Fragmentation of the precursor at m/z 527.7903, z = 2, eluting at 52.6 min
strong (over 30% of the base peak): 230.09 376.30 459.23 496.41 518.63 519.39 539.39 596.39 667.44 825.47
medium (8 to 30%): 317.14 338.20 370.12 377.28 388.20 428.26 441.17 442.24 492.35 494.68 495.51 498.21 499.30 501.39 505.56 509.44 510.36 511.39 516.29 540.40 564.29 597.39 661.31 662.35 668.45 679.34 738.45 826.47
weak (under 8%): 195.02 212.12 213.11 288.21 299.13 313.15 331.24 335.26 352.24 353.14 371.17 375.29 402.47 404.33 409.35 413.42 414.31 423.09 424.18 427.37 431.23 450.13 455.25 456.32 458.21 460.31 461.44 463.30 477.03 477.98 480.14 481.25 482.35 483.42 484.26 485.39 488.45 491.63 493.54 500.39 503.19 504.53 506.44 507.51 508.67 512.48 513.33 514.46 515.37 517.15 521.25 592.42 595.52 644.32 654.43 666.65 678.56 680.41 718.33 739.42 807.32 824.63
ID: TQSAAGYK[+229.1629] (99%)
Modifications: a TMT 6/10/11-plex tag on K8 | Elemental formula: C43[13C]4H76N11[15N]O15 | Theoretical neutral mass: 1053.5658 Da | Explained intensity: 61% | Measured neutral mass: 1053.566 Da
Assigned peaks: 596.39 = y3 | 518.63 = precursor-H2O++ | 825.47 = y6 | 376.30 = y1 | 667.44 = y4 | 539.39 = y2 | 459.23 = b5 | 230.09 = b2 | 826.47 = y6 M+1 | 441.17 = b5-H2O | 370.12 = b4-H2O or y5++ | 597.39 = y3 M+1 | 738.45 = y5 | 679.34 = b7 | 661.31 = b7-H2O | 498.21 = b6-H2O | 668.45 = y4 M+1 | 516.29 = b6 | 388.20 = b4 | 662.35 = b7-H2O M+1 | 540.40 = y2 M+1 | 317.14 = b3 | 377.28 = y1 M+1 | 460.31 = b5 M+1 | 739.42 = y5 M+1 | 680.41 = b7 M+1 | 517.15 = b6 M+1 | 299.13 = b3-H2O | 212.12 = b2-H2O

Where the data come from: The biological material was derived from Synechococcus elongatus PCC 7942 = FACHB-805. The digestion used trypsin. The spectra come from Orbitrap Fusion Lumos, and fragmentation was by CID. Fragment masses are of low resolution, good to about 0.5 m/z.